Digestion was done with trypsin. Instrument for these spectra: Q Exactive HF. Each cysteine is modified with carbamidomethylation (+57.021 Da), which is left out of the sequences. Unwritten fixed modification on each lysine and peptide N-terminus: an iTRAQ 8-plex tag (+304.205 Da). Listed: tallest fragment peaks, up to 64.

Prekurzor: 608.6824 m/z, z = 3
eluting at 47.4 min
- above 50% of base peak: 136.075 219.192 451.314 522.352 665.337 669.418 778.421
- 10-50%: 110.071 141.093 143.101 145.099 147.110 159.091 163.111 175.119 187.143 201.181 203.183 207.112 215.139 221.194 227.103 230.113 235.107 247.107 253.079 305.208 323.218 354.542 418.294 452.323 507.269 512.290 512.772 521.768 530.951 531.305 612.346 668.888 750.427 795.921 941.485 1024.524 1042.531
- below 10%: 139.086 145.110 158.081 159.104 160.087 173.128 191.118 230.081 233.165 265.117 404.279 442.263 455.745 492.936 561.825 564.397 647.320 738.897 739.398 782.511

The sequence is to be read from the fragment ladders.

Precursor neutral mass is 1823.025 Da (m/z 608.6824, charge state 3+).

y ions: C-terminus first, starting mass water plus a proton (19.018):
y1 451.314: +432.296 = K(+304.21)
y2 522.352: +71.038 = A
y3 669.418: +147.066 = F
y4 782.511: +113.093 = L/I
From the last y ion up to MH+: 1041.52 = a gap of unknown composition

The b-ion series, read from the N-terminus, with a start of 1.007 (one proton):
b2 507.269: +506.262 = a gap that may be D + S, after taking off the terminal +304.21 (this step gives no order)
b4 665.337: +158.068 = a gap that may be A + S, or G + T (this step gives no order)
b5 778.421: +113.084 = L/I
b6 941.485: +163.064 = Y
b7 1042.531: +101.046 = T

These steps get as far as {506.262}{158.068}LYTLFAK, leaving the gaps open. L stands for leucine or isoleucine, which have the same mass.

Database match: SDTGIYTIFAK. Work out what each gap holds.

506.262: [+304.2054]-SD, 506.264 by calculation
158.068: TG, 158.069 by calculation
Whole peptide: calculated 1823.029 Da, measured 1823.025.

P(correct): 0.99
Peaks accounted for: 136.075: Y immonium | 187.143: internal-TI-CO | 215.139: internal-TI | 247.107: internal-YT-H2O | 265.117: internal-YT | 451.314: y1 | 507.269: b2 | 522.352: y2 | 665.337: b4 | 669.418: y3 | 750.427: a5 | 778.421: b5 | 782.511: y4 | 941.485: b6 | 1024.524: b7-H2O | 1042.531: b7